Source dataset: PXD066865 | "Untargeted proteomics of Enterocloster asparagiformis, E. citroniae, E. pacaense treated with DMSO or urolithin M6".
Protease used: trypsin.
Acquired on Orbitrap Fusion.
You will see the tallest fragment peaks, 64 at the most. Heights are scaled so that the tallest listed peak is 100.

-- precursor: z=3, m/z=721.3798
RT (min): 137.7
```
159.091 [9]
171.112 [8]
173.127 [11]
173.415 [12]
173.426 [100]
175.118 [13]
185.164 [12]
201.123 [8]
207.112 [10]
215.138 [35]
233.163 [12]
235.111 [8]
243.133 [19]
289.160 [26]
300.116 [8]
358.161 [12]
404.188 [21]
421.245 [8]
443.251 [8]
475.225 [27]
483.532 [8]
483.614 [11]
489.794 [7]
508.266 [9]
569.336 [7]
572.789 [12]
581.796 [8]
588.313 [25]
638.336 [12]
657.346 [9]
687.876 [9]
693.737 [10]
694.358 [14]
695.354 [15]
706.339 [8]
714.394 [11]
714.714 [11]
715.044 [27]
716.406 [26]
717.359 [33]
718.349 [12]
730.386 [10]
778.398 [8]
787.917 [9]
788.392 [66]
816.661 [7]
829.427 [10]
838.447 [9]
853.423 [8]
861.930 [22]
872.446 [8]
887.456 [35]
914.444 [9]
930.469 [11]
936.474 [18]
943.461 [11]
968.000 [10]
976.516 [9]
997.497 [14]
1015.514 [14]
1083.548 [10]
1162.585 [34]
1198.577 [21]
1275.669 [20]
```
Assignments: 175.118 is y1 | 289.160 is y3 | 404.188 is y4 | 475.225 is y5 | 588.313 is y6 | 717.359 is y7 | 788.392 is y8 | 887.456 is y9 | 968.000 is y18++ | 569.336 is b5 | 716.406 is b6 | 1015.514 is b9 | 508.266 is b9++ | 1162.585 is b10 | 581.796 is b10++ | 1275.669 is b11 | 638.336 is b11++ | 687.876 is b12++ | 787.917 is b14++ | 997.497 is b9-H2O | 572.789 is b10-H2O++ | 714.394 is b13-H2O++ | 171.112 is internal VA | 215.138 is internal LE-CO | 243.133 is internal LE | 300.116 is internal PDS
Hits:
#1 ARLEVFPDSFLVAELADGGR | 0.99
Modifications: none
Chemical formula: C97H152N26O30
Theoretical neutral mass: 2161.1168 Da
Mass error: +0.4 ppm
Explained intensity: 50%
Bond coverage: 13 of 19
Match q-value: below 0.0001
Protein: Acetyltransferase, GNAT family (CLOSTASPAR_04389, C0D543)
Protein's organism: [Clostridium] asparagiforme
Neutral mass: 2161.118 Da
Stretches of unproven order: A1-R2, L3-V5, P7-S9